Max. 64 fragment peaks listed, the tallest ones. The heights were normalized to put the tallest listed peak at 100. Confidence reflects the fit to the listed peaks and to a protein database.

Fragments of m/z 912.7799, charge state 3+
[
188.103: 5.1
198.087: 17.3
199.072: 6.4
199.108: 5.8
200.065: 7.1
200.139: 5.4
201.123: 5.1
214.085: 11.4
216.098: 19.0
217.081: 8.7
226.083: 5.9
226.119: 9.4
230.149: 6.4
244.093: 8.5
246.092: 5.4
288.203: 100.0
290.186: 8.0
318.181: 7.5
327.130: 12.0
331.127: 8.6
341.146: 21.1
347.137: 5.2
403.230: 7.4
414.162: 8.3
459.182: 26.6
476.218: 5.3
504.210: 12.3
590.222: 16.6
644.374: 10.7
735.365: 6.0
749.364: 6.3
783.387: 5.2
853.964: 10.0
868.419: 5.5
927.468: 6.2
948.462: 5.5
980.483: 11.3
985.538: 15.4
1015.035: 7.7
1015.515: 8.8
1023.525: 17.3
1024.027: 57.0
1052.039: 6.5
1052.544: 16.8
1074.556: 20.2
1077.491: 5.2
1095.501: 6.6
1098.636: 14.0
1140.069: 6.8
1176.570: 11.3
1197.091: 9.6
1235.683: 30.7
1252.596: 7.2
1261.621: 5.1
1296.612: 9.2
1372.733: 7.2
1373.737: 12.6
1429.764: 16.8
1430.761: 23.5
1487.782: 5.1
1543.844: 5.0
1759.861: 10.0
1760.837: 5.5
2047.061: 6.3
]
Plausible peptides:
#1 [+57.0215]-ASENMTPQDYIGHHLNNLQLDLR, probability 0.75
#2 other, probability 0.25
Precursor neutral mass: 2735.318 Da
Identified fragments: 188.103 = a2, 198.087 = b2-H2O, 199.072 = int SE-H2O, 199.108 = int TP, 216.098 = b2, 217.081 = int SE, 226.083 = int EN-H2O, 226.119 = int PQ, 244.093 = int EN, 246.092 = int NM, 288.203 = y2, 327.130 = b3-H2O, 331.127 = int SEN, 341.146 = int PQD, 347.137 = int NMT, 403.230 = y3, 459.182 = b4, 504.210 = int PQDY, 590.222 = b5, 644.374 = y5, 985.538 = y8, 1023.525 = y17²⁺, 1235.683 = y10, 1252.596 = y21-NH3²⁺, 1372.733 = y11, 1429.764 = y12, 1430.761 = y12 isotope

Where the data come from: The sample analysed here came from Escherichia coli. The enzyme used for digestion was trypsin. Spectra were recorded on Q Exactive using HCD fragmentation.